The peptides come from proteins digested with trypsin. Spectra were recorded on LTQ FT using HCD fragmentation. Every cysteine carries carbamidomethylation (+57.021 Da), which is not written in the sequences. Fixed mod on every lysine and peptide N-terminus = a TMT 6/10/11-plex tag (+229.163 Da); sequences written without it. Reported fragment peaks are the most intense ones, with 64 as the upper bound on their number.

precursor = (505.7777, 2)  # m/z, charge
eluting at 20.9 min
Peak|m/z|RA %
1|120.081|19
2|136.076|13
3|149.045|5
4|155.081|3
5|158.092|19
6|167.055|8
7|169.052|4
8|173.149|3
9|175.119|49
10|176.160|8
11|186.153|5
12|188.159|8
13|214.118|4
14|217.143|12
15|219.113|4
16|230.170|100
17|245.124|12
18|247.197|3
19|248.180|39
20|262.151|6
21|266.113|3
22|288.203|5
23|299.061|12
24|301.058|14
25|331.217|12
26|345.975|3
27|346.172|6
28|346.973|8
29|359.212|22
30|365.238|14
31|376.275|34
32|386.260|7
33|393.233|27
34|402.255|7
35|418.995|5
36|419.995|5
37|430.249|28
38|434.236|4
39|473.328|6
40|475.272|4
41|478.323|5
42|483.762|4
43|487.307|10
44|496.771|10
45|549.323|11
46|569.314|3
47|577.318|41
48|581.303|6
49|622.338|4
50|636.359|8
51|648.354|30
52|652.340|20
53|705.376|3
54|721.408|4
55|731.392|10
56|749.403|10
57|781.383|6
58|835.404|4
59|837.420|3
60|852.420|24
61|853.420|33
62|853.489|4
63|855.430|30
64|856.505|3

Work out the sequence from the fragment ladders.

In neutral form, the 2+ precursor at m/z 505.7777 has a mass of 1009.541 Da.

y ladder (C-terminus first), start = water + proton (19.018):
y1 175.119: +156.101 = R
y2 262.151: +87.032 = S
y4 434.236: +172.085 = a gap (could be A + T, in either order)
y5 581.303: +147.067 = F
y6 652.340: +71.037 = A
Delta (MH+ - last y): 358.21 = E with the terminal +229.16

Take a proton (1.007) as the start and read the b series from the N-terminus:
b1 359.212: +358.205 = E with the terminal +229.16
b2 430.249: +71.037 = A
b3 577.318: +147.069 = F
b4 648.354: +71.036 = A
b5 749.403: +101.049 = T
From the last b ion to the whole peptide (MH+ - H2O): 243.13 = a gap (could be R + S, in either order)

The peptide that matches is EAFATSR, with a calculated mass of 1009.540 Da.

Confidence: firm
Explained peaks:
  175.119 y1
  262.151 y2
  434.236 y4
  581.303 y5
  652.340 y6
  359.212 b1
  430.249 b2
  577.318 b3
  648.354 b4
  749.403 b5
  158.092 y1-NH3
  245.124 y2-NH3
  346.172 y3-NH3
  731.392 b5-H2O
  331.217 a1
  402.255 a2
  549.323 a3
  721.408 a5
  496.771 precursor-H2O^2
  120.081 imm(F)
  230.170 intact tag